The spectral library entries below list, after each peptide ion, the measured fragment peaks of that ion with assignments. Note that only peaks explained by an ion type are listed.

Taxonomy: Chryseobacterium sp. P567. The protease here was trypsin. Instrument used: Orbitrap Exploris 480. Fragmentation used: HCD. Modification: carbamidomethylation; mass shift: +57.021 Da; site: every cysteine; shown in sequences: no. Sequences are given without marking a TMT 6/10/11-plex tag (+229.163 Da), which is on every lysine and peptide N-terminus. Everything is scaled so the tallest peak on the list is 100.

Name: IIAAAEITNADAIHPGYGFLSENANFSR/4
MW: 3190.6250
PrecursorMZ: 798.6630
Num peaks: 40
110.071 77 H immonium
120.080 44 F immonium
136.075 11 Y immonium
155.081 8 internal PG
158.092 10 y1-NH3+
175.119 10 y1+
186.087 13 internal NA
197.128 10 internal IT-H2O
201.087 14 internal AE
215.139 12 internal IT
216.097 12 internal TN
230.170 56 tag ion
235.119 11 internal HP
315.259 10 a1+
343.254 33 b1+
372.151 11 internal NADA
409.218 9 y3+
437.214 8 internal DAIH
456.338 31 b2+
523.262 13 y4+
527.375 44 b3+
594.300 20 y5+
598.411 93 b4+
669.449 91 b5+
708.341 27 y6+
779.868 12 y14++
780.367 15 y14++ isotope
837.382 14 y7+
839.388 21 y15-H2O++
848.396 10 y15++
911.574 22 b7+
924.413 43 y8+
1037.493 15 y9+
1090.509 9 y20++
1141.033 15 y21++
1241.586 15 y11+
1461.680 12 y13+
1541.707 11 y14-NH3+
1558.728 100 y14+
1695.787 13 y15+
Probability correct: 0.99

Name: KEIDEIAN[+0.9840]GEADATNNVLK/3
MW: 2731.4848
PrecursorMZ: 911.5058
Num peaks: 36
230.170 47 tag ion
358.739 16 b2++
376.276 69 y1+
472.794 72 b4++
489.360 87 y2+
537.315 99 b5++
587.429 7 b1+
588.428 34 y3+
593.857 54 b6++
629.376 57 b7++
686.890 100 b8++
702.470 26 y4+
715.400 12 b9++
779.921 25 b10++
815.437 11 b11++
816.514 33 y5+
863.946 8 b12-H2O++
872.951 43 b12++
900.541 15 y6-NH3+
905.827 13 prec-NH3+++
908.472 10 b13++
908.972 14 b13++ isotope
917.562 25 y6+
944.582 20 b4+
988.599 25 y7+
1016.015 7 b15++
1016.518 11 b15++ isotope
1073.036 8 b16++
1103.620 13 y8+
1174.667 12 y9+
1186.714 20 b6+
1257.745 26 b7+
1360.722 19 y11+
1372.776 12 b8+
1475.752 11 y12+
1546.794 9 y13+
Probability correct: 0.99

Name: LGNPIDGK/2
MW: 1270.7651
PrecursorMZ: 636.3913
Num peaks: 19
230.170 100 tag ion
315.260 20 a1+
343.254 26 b1+
376.276 33 y1+
400.275 16 b2+
433.297 85 y2+
486.324 18 a3+
514.317 59 b3+
548.324 23 y3+
611.377 7 b4+
627.385 6 prec-H2O++
627.874 20 prec-NH3++
696.463 7 a5+
724.454 11 b5+
758.461 47 y5+
839.481 55 b6+
855.480 5 y6-NH3+
872.503 9 y6+
929.525 27 y7+
Probability correct: 0.99

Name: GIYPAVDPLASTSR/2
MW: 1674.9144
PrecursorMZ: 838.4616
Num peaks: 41
112.087 1 R-NH3 immonium
136.076 1 Y immonium
158.092 2 y1-NH3+
175.119 6 y1+
183.149 2 internal PL-CO
211.144 1 internal PL
230.170 10 tag ion
245.124 2 y2-NH3+
259.196 2 a1+
262.150 1 y2+
282.181 2 internal PLA
287.191 13 b1+
346.171 1 y3-NH3+
363.199 1 y3+
369.213 1 internal PLAS
372.280 15 a2+
383.192 4 internal PAVD
400.275 26 b2+
433.203 1 y4-NH3+
450.231 2 y4+
504.243 1 y5-NH3+
521.267 2 y5+
535.343 9 a3+
557.299 1 y11++
563.338 30 b3+
660.391 1 b4+
713.393 5 y7-H2O+
714.377 4 y7-NH3+
731.403 100 y7+
802.499 2 a6+
829.465 3 prec-H2O++
830.494 6 b6+
846.430 3 y8+
945.522 46 b7+
1016.536 2 y10+
1095.579 1 y11-H2O+
1113.588 20 y11+
1155.659 1 b9+
1226.699 1 b10+
1276.651 10 y12+
1389.734 2 y13+
Probability correct: 0.99

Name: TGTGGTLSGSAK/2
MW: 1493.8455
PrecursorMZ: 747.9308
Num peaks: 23
230.170 100 tag ion
303.224 11 a1+
331.218 24 b1+
376.276 41 y1+
388.240 14 b2+
447.312 18 y2+
461.295 10 a3+
489.286 20 b3+
534.346 9 y3+
546.308 8 b4+
591.367 28 y4+
676.384 9 a6+
678.399 31 y5+
704.381 18 b6+
738.921 6 prec-H2O++
739.425 78 prec-NH3++
791.481 16 y6+
817.465 12 b7+
904.492 10 b8+
961.510 6 b9+
1006.571 6 y9+
1048.548 12 b10+
1164.639 19 y11+
Probability correct: 0.99